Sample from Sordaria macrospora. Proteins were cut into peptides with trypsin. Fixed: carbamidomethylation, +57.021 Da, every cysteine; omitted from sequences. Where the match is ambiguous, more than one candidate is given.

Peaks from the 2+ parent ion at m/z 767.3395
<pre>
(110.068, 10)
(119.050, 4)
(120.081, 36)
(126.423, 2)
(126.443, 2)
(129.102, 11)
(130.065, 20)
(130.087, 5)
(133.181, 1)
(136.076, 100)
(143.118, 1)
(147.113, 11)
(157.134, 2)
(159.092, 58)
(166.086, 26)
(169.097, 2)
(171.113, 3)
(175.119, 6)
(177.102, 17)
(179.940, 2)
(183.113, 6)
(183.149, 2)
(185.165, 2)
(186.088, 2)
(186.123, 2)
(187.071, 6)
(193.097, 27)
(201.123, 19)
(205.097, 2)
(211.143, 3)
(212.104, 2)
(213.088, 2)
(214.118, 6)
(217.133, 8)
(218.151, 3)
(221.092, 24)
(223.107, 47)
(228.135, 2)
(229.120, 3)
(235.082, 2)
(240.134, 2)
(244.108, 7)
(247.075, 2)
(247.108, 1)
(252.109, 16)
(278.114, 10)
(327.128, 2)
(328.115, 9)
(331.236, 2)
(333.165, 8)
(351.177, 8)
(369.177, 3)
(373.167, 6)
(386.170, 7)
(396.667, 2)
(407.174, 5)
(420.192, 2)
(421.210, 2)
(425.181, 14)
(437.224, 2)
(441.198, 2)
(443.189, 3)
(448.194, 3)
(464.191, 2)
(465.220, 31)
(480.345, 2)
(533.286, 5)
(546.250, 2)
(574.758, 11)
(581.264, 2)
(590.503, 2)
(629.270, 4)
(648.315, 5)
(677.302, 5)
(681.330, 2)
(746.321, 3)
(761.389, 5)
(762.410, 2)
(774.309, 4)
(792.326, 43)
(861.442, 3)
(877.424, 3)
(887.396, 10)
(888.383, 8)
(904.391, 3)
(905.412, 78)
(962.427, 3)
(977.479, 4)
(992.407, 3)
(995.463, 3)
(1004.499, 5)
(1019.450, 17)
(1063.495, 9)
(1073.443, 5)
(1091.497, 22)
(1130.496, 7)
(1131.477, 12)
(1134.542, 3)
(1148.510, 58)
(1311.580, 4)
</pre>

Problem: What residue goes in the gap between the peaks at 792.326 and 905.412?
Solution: Measured gap 113.086 versus residue mass 113.084: a match to leucine or isoleucine (L/I).

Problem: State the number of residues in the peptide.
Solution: A total of 13 residues.

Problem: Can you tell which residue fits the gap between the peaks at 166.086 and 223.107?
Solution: Taking the difference yields 57.021, in agreement with glycine (G), residue mass 57.021.

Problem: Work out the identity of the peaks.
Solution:
166.086 → y1
223.107 → y2
386.170 → y3
443.189 → y4
629.270 → y5
252.109 → b2
351.177 → b3
465.220 → b4
677.302 → b6
792.326 → b7
396.667 → b7(2+)
905.412 → b8
1091.497 → b9
546.250 → b9(2+)
1148.510 → b10
574.758 → b10(2+)
1311.580 → b11
205.097 → y2-H2O
425.181 → y4-H2O
235.082 → b2-NH3
333.165 → b3-H2O
448.194 → b4-NH3
774.309 → b7-H2O
887.396 → b8-H2O
888.383 → b8-NH3
1130.496 → b10-H2O
1131.477 → b10-NH3
437.224 → a4
1063.495 → a9
186.123 → internal NV-CO
193.097 → internal GY-CO
201.123 → internal DL-CO
212.104 → internal NP
213.088 → internal PD
214.118 → internal NV
221.092 → internal GY
229.120 → internal DL
244.108 → internal WG
278.114 → internal GYG
327.128 → internal NPD
328.115 → internal PDD
407.174 → internal WGY
441.198 → internal PDDL
464.191 → internal WGYG
120.081 → immonium F
136.076 → immonium Y
159.092 → immonium W

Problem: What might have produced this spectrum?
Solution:
- HNVNPDDLWGYGF (confidence 99%)